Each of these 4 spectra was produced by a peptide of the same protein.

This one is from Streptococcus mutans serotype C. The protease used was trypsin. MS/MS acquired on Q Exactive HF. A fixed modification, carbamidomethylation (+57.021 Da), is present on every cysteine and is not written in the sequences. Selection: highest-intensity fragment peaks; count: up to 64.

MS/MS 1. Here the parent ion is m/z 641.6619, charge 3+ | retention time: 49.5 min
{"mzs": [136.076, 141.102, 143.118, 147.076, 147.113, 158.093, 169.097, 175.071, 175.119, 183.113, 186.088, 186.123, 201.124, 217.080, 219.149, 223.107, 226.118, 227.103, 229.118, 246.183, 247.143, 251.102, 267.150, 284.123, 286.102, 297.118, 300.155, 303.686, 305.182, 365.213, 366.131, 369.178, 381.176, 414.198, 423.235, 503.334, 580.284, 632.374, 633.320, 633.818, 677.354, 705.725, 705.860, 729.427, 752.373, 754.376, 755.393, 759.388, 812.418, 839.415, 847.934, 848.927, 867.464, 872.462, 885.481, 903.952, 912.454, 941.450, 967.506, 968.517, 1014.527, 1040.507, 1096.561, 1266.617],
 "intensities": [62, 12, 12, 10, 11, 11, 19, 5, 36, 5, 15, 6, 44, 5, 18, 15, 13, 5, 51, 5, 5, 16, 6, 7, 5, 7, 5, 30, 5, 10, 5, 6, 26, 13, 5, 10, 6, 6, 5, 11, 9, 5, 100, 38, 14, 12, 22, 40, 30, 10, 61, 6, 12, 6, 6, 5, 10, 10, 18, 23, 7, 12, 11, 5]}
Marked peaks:
136.08 immonium Y
141.10 AP-28 internal
158.09 y1-17
169.10 AP internal
175.12 y1
186.09 AN internal
201.12 a2
223.11 SY-28 internal
226.12 PQ internal
229.12 b2
251.10 SY internal
300.16 b3
414.20 b4
423.24 y3
633.32 y10-17(2+)
677.35 y11(2+)
705.86 y12(2+)
755.39 y13(2+)
812.42 y14(2+)
839.42 y15-17(2+)
847.93 y15(2+)
912.45 y16(2+)
941.45 y7-17
1040.51 y8-17
Possible peptides: {"VEANVGAPQVSYRETFR": "99%"}

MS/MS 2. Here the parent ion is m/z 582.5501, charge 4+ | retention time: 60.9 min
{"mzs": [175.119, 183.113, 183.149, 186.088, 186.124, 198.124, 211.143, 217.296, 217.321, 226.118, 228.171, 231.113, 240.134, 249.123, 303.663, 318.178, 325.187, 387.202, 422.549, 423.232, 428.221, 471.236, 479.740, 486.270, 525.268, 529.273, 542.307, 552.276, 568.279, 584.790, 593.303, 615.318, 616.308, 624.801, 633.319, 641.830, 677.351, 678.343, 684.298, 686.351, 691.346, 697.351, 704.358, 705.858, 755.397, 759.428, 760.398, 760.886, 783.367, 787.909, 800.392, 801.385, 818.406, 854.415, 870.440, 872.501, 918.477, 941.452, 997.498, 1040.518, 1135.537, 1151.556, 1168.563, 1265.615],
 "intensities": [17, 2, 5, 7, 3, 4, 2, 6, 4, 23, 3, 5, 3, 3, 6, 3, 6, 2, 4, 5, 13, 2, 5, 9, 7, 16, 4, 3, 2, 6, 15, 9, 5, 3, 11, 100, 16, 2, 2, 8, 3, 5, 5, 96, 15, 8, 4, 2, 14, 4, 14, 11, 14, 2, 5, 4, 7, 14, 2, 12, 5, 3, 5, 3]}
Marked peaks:
175.12 y1
186.09 AN internal
198.12 PQ-28 internal
226.12 PQ internal
228.17 KV internal
249.12 a2
325.19 PQV internal
387.20 b3-18
423.23 y3
428.22 y10(3+)
479.74 y7(2+)
486.27 b4-18
529.27 y8(2+)
552.28 y4
584.79 y9-17(2+)
593.30 y9(2+)
615.32 b5-18
633.32 b5
641.83 y10(2+)
677.35 y11(2+)
686.35 b6-18
691.35 y5-17
697.35 y12-17(2+)
704.36 b6
705.86 y12(2+)
755.40 y13(2+)
800.39 b7-18
801.39 b7-17
818.41 b7
854.42 y6-17
941.45 y7-17
1040.52 y8-17
1168.56 y9-17
1265.62 y10-17
Possible peptides: {"EFKVEANVGAPQVSYRETFR": "99%"}

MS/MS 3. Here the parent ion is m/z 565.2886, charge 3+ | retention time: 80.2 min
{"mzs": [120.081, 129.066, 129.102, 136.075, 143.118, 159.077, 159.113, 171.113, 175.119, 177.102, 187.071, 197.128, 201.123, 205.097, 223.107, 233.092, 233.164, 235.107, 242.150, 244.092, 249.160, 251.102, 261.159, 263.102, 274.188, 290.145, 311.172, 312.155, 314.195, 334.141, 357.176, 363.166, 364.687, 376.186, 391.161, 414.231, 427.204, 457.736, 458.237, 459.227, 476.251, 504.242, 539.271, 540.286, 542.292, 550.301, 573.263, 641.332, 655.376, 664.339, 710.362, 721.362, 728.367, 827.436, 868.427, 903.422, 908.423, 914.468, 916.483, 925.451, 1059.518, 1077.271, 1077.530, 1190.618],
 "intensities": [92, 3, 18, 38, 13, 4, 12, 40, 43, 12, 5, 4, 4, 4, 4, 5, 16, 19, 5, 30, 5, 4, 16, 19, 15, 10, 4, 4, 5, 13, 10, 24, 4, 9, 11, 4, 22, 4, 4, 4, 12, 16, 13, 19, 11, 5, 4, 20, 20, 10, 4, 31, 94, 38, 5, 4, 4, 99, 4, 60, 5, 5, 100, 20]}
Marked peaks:
120.08 immonium F
129.07 GA internal
136.08 immonium Y
143.12 a2
171.11 b2
175.12 y1
205.10 y3-18(2+)
223.11 YS-28 internal
233.09 YS-18 internal
233.16 FL-28 internal
235.11 DF-28 internal
242.15 b3
244.09 GAD internal
251.10 YS internal
261.16 FL internal
263.10 DF internal
290.15 y2
334.14 ADF internal
357.18 b4
364.69 y6(2+)
376.19 DFL internal
391.16 GADF internal
427.20 y3
457.74 y8(2+)
458.24 y8(2+) M+1
476.25 a5
504.24 b5
539.27 y9(2+)
540.29 y4
641.33 y5
710.36 y6-18
728.37 y6
827.44 y7
914.47 y8
1059.52 y9-18
1077.53 y9
1190.62 y10
Possible peptides: {"IGADFLYSVSTLHDR": "99%"}
Likely interfering peptide: GEKVQLIGFGNFEVR (3+, m/z 564.98): b2 187.07, y2 274.19, b4 414.23, b5 542.29, y4 550.30, b6 655.38, y5 664.34, y6 721.36, y7 868.43, y8 925.45

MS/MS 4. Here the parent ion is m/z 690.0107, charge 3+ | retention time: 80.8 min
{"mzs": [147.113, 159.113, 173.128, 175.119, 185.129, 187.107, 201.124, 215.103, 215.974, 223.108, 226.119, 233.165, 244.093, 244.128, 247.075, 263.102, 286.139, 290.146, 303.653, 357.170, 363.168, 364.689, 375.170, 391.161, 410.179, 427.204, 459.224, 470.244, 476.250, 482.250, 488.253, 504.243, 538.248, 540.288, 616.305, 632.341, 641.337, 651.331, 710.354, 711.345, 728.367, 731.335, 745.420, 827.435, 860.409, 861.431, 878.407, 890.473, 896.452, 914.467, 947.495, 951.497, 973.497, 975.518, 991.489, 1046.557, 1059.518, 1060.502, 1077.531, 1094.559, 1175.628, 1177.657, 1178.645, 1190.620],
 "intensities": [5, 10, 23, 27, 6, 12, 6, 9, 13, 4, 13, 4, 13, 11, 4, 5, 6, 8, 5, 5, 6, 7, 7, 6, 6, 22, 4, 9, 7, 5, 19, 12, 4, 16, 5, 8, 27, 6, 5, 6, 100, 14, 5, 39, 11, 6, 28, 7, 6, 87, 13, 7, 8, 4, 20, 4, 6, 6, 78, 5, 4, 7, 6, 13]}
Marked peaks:
159.11 SV-28 internal
175.12 y1
187.11 SV internal
244.09 GAD internal
244.13 DK internal
247.08 b2
263.10 DF internal
290.15 y2
357.17 b7-18(2+)
364.69 y6(2+)
375.17 b3
391.16 GADF internal
410.18 y3-17
427.20 y3
470.24 b4-18
488.25 b4
540.29 y4
641.34 y5
710.35 y6-18
711.35 y6-17
728.37 y6
731.34 b7
827.44 y7
878.41 b8
896.45 y8-18
914.47 y8
991.49 b9
1059.52 y9-18
1060.50 y9-17
1077.53 y9
1190.62 y10
Possible peptides: {"MDKIGADFLYSVSTLHDR": "99%"}

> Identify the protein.
Elongation factor G (fusA, Q8DVV4).

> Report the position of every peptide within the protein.
MDKIGADFLYSVSTLHDR (137-154), IGADFLYSVSTLHDR (140-154), EFKVEANVGAPQVSYRETFR (467-486), VEANVGAPQVSYRETFR (470-486).

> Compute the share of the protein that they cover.
Out of 693 residues, 38; that is 5%.